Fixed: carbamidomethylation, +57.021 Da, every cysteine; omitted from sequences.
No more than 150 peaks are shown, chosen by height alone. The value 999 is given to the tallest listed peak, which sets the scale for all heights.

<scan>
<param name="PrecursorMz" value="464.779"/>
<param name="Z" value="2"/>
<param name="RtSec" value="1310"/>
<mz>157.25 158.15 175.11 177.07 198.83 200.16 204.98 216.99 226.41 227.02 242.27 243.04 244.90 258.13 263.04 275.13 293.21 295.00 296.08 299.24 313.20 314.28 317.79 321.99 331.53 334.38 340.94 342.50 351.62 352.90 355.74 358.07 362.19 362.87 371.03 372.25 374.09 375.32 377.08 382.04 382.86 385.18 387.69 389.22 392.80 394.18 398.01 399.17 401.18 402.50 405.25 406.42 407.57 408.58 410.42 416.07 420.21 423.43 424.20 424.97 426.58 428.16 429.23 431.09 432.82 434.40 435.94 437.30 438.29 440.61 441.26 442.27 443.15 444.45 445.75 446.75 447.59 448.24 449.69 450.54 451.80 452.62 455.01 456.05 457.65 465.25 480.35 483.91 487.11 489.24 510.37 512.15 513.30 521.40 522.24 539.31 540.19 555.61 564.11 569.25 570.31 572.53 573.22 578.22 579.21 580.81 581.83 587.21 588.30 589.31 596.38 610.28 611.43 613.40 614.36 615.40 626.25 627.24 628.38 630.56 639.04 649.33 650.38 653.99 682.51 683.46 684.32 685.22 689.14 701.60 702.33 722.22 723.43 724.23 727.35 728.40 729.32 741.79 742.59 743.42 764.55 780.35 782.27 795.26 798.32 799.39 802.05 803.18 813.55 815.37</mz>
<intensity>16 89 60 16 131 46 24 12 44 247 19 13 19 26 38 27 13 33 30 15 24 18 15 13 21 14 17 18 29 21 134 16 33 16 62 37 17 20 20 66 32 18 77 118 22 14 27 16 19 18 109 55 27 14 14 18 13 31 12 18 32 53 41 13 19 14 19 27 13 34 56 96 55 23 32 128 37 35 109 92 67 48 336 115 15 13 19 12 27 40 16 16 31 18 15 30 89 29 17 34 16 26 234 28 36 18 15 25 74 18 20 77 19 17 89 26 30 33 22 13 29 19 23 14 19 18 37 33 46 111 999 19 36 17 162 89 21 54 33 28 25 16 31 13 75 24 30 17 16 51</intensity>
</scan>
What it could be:
* LLELANQK (prob. 0.99)
Modifications: none | Chemical formula: C41H73N11O13 | Cleavages seen: 6 of 7 | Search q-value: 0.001 | Organism: Trichococcus patagoniensis | Neutral mass: 927.543 Da | Residues whose order the peaks leave open: L4-A5
Interpreted peaks: y(6) (702.33), b(2) (227.02), y(5) (573.22), y(3) (389.22), b(5) (540.19), y(7) (815.37), b(7) (782.27), y(2) (275.13)

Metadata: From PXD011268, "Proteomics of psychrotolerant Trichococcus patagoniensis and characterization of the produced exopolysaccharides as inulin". organism=Trichococcus patagoniensis. Conditions of this sample: strain: DSM 18806T; material: cells; treatment: growth at 0 °C; extract: French press lysate, in-gel tryptic digest; fraction: gel slice c. The protease here was trypsin. Acquisition: CID on LTQ Orbitrap. Fragment tolerance: 0.5 m/z.